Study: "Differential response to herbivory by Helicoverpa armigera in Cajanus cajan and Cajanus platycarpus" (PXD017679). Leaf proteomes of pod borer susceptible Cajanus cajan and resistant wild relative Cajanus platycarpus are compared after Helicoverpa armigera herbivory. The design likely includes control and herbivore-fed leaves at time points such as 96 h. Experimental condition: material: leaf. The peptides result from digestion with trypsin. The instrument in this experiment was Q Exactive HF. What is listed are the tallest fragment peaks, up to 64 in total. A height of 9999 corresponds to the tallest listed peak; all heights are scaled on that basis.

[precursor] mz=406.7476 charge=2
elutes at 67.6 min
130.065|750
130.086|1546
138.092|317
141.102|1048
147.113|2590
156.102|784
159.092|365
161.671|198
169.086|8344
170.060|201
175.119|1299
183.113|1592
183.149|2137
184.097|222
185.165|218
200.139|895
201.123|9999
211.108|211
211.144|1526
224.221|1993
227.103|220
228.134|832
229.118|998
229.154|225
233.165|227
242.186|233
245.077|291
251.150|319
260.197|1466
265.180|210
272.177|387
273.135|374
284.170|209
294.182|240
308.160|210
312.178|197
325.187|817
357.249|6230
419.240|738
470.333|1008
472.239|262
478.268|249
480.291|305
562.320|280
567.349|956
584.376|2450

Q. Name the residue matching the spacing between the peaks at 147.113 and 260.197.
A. The interval measures 113.084 and matches leucine or isoleucine (L/I), residue mass 113.084.

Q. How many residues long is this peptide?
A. The peptide is 7 residues long.

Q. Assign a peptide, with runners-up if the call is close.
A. DLNLPLK, probability 95%

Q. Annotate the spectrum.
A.
m/z 130.09: y1-NH3+
m/z 147.11: y1+
m/z 183.15: internal LP-CO
m/z 200.14: internal LN-CO
m/z 201.12: a2+
m/z 211.11: b2-H2O+
m/z 211.14: internal LP
m/z 228.13: internal LN
m/z 229.12: b2+
m/z 242.19: y2-H2O+
m/z 260.20: y2+
m/z 325.19: internal NLP
m/z 357.25: y3+
m/z 470.33: y4+
m/z 567.35: y5-NH3+
m/z 584.38: y5+